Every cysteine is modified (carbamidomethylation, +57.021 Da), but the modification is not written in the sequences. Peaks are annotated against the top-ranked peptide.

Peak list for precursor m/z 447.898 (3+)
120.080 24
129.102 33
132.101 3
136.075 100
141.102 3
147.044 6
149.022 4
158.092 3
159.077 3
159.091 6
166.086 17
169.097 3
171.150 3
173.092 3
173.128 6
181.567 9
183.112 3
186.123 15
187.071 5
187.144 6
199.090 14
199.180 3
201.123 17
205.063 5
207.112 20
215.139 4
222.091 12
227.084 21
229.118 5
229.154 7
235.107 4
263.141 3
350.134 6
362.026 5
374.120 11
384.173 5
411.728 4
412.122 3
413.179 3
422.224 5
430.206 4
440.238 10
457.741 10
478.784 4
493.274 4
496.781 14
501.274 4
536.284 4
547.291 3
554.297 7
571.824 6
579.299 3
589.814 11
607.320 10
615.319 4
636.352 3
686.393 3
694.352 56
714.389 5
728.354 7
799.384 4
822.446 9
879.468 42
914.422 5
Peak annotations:
166.086,y1+ +F
536.284,y4+ +RDV
607.320,y5+ +A
694.352,y6+ +S
822.446,y7+ +K
411.728,y7++
879.468,y8+ +G
440.238,y8++
496.781,y9++ +L
554.297,y10++ +D
589.814,y11++ +A
235.107,b2+ +YA
350.134,b3+ +D
207.112,a2+
159.077,internal-SA
186.123,internal-GK
187.071,internal-AD
201.123,internal-DL-CO
229.118,internal-DL
430.206,internal-SARD
120.080,F immonium
136.075,Y immonium
Call: YADLGKSARDVF (0.99)
Modifications: none | Chemical formula: C60H92N16O19 | Protein match: Non-selective voltage-gated ion channel VDAC1 (VDAC1, P21796) | Taxon: Homo sapiens | Neutral mass: 1340.672 Da | Cleavage: one end was not made by the enzyme | Residues the ladder does not order: R9-V11

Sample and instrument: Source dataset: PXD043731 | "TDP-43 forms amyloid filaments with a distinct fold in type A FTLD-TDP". The sample material stems from Homo sapiens. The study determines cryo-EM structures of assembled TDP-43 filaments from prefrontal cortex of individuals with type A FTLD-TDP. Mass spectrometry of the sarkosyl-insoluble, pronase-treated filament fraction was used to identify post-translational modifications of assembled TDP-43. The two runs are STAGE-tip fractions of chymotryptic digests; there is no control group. Digested with chymotrypsin. Fragmentation was carried out by HCD, with Orbitrap Eclipse as the instrument.